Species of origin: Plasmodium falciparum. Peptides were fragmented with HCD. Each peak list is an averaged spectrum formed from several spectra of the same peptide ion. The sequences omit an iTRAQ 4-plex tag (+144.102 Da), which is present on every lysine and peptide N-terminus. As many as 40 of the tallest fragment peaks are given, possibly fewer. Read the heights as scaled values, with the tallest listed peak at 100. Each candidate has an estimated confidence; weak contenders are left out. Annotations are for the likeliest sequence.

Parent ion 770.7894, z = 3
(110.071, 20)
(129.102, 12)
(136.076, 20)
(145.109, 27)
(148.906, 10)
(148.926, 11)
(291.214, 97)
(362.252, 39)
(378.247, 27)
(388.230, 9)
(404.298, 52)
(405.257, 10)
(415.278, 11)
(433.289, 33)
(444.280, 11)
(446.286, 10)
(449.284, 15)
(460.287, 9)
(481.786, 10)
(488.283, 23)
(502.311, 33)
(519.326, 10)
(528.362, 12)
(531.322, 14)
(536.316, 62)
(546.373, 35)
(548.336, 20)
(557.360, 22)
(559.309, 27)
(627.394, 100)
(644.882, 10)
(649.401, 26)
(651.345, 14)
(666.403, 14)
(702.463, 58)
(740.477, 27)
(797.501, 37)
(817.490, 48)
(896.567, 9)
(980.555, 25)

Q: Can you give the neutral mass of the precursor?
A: From (m/z − 1.00728) × 3 we get 2309.346 Da.

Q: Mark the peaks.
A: 627.394: b(5), 291.214: y(1), 702.463: y(6), 362.252: y(2), 797.501: b(7), 546.373: y(4), 433.289: y(3), 145.109: cleaved tag, 740.477: b(6), 136.076: imm. Y, 110.071: imm. H, 666.403: b(12)(2+), 528.362: y(4)-18, 415.278: a(3), 896.567: b(8)

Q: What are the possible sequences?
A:
  AVQLAIGVQAVHYNGVLAAK	confident